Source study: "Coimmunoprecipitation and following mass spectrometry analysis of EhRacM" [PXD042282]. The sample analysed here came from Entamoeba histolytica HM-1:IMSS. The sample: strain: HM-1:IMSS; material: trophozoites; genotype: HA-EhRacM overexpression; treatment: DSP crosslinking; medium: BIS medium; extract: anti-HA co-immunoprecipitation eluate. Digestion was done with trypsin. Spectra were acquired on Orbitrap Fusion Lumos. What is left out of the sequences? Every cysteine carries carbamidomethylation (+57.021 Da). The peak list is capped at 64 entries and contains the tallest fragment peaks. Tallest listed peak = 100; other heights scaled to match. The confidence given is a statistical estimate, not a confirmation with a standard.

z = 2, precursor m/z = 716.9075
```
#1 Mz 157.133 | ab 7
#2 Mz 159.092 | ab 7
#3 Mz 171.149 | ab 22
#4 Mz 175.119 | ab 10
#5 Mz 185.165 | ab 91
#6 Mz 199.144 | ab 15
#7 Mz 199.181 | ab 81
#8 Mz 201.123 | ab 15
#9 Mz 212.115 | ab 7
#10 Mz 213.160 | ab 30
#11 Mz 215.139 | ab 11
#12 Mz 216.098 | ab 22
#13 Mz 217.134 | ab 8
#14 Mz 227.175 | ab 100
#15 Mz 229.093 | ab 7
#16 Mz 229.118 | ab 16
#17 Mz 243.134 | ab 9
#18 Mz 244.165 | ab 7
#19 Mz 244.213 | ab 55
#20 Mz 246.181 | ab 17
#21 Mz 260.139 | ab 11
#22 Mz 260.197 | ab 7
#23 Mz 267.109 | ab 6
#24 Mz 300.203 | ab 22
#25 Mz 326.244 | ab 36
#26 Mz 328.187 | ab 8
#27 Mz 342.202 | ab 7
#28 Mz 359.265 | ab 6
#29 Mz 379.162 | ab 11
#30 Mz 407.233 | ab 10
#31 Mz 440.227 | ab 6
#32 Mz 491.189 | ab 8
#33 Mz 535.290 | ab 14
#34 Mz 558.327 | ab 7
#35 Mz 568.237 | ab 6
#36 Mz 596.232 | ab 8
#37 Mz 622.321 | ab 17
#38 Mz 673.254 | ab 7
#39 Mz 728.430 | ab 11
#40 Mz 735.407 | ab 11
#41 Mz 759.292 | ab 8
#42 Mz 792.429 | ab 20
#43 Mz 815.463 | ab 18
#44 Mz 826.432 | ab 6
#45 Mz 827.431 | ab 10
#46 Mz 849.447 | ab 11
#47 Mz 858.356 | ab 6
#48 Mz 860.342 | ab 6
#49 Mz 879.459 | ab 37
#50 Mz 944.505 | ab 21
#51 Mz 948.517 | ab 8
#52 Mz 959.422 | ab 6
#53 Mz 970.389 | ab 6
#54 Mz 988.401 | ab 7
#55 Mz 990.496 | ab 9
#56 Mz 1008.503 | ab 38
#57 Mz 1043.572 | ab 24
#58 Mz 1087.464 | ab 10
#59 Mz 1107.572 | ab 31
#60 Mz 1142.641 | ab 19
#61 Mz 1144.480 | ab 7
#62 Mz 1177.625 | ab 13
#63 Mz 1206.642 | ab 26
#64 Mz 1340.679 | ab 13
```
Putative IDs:
  LIVVESGLSQM[+15.9949]IK | 99%
Modifications: oxidation on M11
Elemental formula: C63H113N15O20S
Measured neutral mass: 1431.800 Da
Residues the ladder does not order: I12-K13
Annotation: {"y2": 260.197, "y3": 407.233, "y4": 535.290, "y5": 622.321, "y6": 735.407, "y7": 792.429, "y8": 879.459, "y9": 1008.503, "y10": 1107.572, "y11": 1206.642, "b2": 227.175, "b3": 326.244, "y5-CH4SO": 558.327, "y7-CH4SO": 728.430, "y8-CH4SO": 815.463, "y9-CH4SO": 944.505, "y9-H2O": 990.496, "y10-CH4SO": 1043.572, "y11-CH4SO": 1142.641, "a2": 199.181, "int(VVE)": 328.187}
Another precursor seems to contribute: IVEEAEHYTQVNNFDIVK, 3+, precursor 716.69. Ions: b2 213.160, y2 246.181, b3 342.202, y3 359.265, y7 849.447, y8 948.517, y10 1177.625, y11 1340.679